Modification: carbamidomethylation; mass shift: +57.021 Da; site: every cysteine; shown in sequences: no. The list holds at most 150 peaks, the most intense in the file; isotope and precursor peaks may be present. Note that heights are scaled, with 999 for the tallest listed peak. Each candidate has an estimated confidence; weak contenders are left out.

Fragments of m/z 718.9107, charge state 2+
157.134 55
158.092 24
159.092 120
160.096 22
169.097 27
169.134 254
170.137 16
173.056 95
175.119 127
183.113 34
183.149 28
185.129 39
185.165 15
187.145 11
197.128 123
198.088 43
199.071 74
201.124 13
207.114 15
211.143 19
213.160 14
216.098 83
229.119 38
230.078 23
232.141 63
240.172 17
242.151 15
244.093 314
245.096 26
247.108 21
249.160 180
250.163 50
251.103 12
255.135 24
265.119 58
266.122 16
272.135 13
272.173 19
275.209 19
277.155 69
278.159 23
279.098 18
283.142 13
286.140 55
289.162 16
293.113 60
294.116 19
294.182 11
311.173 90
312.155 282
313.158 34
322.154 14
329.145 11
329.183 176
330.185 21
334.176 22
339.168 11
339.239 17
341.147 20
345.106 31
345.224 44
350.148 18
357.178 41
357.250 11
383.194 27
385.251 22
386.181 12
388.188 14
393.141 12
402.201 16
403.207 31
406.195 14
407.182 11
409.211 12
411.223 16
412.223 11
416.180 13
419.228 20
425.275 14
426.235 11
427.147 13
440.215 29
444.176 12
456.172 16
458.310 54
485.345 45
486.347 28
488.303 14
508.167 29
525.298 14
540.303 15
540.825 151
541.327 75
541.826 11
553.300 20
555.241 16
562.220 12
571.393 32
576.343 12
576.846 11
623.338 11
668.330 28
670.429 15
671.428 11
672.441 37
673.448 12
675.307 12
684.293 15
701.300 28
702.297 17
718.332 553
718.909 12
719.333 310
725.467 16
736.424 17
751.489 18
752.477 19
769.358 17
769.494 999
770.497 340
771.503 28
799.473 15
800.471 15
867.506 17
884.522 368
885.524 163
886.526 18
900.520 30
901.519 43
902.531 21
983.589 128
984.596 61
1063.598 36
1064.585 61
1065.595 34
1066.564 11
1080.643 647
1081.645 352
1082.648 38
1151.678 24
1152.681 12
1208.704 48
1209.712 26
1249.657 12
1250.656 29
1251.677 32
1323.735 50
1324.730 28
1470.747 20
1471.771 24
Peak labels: 175.12 (y1) | 232.14 (y2) | 345.22 (y3) | 458.31 (y4) | 571.39 (y5) | 672.44 (y6) | 769.49 (y7) | 385.25 (y7^2+) | 884.52 (y8) | 983.59 (y9) | 1080.64 (y10) | 540.83 (y10^2+) | 1151.68 (y11) | 576.34 (y11^2+) | 1208.70 (y12) | 1323.74 (y13) | 229.12 (b2) | 286.14 (b3) | 357.18 (b4) | 553.30 (b6) | 668.33 (b7) | 158.09 (y1-NH3) | 751.49 (y7-H2O) | 339.17 (b4-H2O) | 201.12 (a2) | 329.18 (a4) | 718.91 (precursor^2+) | 169.10 (int. AP) | 169.13 (int. PV-CO) | 173.06 (int. N[Deamidated]G) | 197.13 (int. PV) | 244.09 (int. N[Deamidated]GA) | 312.16 (int. PVD) | 341.15 (int. N[Deamidated]GAP) | 383.19 (int. APVD) | 409.21 (int. PVDP) | 425.28 (int. PTLL) | 623.34 (int. PVDPTL) | 170.14 (int. PV-CO isotope) | 245.10 (int. N[Deamidated]GA isotope) | 313.16 (int. PVD isotope) | 330.19 (a4 isotope) | 541.33 (y10^2+ isotope) | 541.83 (y10^2+ 2nd isotope) | 576.85 (y11^2+ isotope) | 673.45 (y6 isotope) | 770.50 (y7 isotope) | 771.50 (y7 2nd isotope) | 885.52 (y8 isotope) | 886.53 (y8 2nd isotope) | 984.60 (y9 isotope) | 1081.65 (y10 isotope) | 1082.65 (y10 2nd isotope) | 1152.68 (y11 isotope) | 1209.71 (y12 isotope) | 1324.73 (y13 isotope)
Proposed sequence: LN[Deamidated]GAPVDPTLLLGR
Probability correct: 99%
Other possibilities: none
Elemental formula: C64H109N17O20 | Explained intensity: 63% | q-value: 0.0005 | Source protein: Cytochrome P450 (A0A8R1WF28) | Protein positions: 193-206

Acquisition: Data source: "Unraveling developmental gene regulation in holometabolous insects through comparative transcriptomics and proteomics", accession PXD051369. Organism(s): Bombyx mori. Sample conditions: material: whole animal; time: egg, freshly laid (white); stage: egg. Digest: trypsin. Note that the data were acquired on Orbitrap Exploris 480 with HCD fragmentation.